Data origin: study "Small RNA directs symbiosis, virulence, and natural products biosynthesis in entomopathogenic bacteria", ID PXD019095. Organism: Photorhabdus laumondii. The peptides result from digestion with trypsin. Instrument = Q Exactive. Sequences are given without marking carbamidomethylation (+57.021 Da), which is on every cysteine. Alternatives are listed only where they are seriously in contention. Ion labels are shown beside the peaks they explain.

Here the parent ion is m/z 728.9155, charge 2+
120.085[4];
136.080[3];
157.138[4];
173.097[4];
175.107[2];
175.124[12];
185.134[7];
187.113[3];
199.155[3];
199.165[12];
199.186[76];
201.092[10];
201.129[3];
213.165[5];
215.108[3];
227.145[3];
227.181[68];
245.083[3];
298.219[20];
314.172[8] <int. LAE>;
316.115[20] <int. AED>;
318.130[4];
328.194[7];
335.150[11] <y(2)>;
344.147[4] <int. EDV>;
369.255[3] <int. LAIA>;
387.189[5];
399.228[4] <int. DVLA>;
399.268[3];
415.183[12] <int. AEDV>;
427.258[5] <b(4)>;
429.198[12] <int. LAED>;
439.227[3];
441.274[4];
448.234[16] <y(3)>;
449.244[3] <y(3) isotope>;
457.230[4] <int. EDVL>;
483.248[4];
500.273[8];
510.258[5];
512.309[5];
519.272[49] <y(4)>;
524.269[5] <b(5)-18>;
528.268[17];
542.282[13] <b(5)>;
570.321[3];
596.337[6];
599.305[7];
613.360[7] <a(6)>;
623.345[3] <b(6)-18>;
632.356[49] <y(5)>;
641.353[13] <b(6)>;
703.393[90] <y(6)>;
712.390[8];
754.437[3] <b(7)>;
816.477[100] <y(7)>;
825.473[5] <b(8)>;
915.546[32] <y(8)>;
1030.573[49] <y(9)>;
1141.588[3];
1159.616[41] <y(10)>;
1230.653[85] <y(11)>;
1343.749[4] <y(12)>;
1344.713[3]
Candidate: LLAEDVLAIALCR 0.99
Mods: only the fixed ones
Molecular formula: C64H113N17O19S
Mass error: +3.1 ppm
Share of listed intensity explained: 66%
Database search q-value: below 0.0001
Species: Photorhabdus laumondii
Observed mass: 1455.816 Da
Order taken from the database: C12-R13